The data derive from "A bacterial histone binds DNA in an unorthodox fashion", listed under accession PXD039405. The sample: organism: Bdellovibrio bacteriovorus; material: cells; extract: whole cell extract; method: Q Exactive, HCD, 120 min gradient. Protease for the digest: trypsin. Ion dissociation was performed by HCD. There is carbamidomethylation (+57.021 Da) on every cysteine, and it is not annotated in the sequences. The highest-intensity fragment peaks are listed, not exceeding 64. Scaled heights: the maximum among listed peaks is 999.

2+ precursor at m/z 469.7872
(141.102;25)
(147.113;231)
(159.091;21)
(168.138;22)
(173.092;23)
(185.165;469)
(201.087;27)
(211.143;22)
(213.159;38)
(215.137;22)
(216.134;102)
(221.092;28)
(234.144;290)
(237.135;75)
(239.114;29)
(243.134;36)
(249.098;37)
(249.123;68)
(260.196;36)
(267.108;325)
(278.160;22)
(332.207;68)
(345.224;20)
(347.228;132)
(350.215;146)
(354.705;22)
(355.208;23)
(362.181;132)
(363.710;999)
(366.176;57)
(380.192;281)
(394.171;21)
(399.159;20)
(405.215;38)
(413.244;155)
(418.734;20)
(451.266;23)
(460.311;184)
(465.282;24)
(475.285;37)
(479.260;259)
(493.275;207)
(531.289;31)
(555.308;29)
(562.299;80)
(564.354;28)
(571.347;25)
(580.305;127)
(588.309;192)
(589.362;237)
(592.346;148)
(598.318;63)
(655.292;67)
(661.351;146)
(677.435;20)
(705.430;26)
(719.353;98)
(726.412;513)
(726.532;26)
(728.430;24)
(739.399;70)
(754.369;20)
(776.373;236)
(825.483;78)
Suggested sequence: LVHEILSK 0.99
Mods: none
Precursor mass error: +0.2 ppm
Backbone bonds with an ion: 7 of 7
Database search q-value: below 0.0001
Source protein: Uncharacterized protein (Bd2680, Q6MJT8)
Protein's organism: Bdellovibrio bacteriovorus
Residues whose order the peaks leave open: none
Peak labels:
363.710  y6^2
726.412  y6
185.165  a2
267.108  int. HE
234.144  y2
380.192  int. HEI
479.260  b4
589.362  y5
147.113  y1
493.275  int. HEIL
460.311  y4
413.244  y7^2
592.346  b5
350.215  b3
347.228  y3
362.181  int. HEI-H2O
216.134  y2-H2O
825.483  y7
237.135  int. VH
332.207  b3-H2O
366.176  int. VHE
213.159  b2
249.098  int. HE-H2O
243.134  int. EI
239.114  int. HE-CO
705.430  b6
571.347  y5-H2O
451.266  a4
354.705  y6-H2O^2
215.137  int. EI-CO
677.435  a6
Likely also present: YGMGGEAVR, charge 2, m/z 470.22; its peaks: b2 221.092, y3 345.224, y5 531.289, y6 588.309, y7 719.353, y8 776.373